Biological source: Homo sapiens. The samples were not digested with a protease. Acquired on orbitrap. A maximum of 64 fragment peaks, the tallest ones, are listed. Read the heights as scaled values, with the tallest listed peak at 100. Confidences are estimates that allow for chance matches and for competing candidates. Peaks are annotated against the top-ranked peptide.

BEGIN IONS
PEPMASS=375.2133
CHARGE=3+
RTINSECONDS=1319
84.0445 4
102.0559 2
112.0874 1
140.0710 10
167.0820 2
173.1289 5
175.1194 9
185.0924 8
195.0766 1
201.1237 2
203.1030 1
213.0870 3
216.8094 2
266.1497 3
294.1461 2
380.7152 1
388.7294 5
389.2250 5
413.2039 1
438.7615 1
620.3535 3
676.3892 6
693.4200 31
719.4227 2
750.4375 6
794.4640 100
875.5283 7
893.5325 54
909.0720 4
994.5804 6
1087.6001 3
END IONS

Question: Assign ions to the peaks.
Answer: 175.1194 = y1, 693.4200 = y5, 794.4640 = y6, 893.5325 = y7, 994.5804 = y8, 676.3892 = y5-17, 388.7294 = y6-18(2+), 389.2250 = y6-17(2+), 875.5283 = y7-18, 438.7615 = y7-17(2+), 213.0870 = b2-18, 413.2039 = b4-18, 102.0559 = a1, 203.1030 = a2, 173.1289 = int. TV-28, 201.1237 = int. TV, 84.0445 = imm. E-18, 112.0874 = imm. R-17

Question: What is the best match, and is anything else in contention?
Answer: ETVTSFRKR
Certainty: firm

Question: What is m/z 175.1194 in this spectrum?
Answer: The ion at m/z 175.1194 is y1, corresponding to the last residue (R), charge 1+.

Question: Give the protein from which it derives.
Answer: DNA-dependent protein kinase catalytic subunit (PRKDC, P78527), residues 3866 to 3874.

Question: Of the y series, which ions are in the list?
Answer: y1, y5, y6, y7 and y8.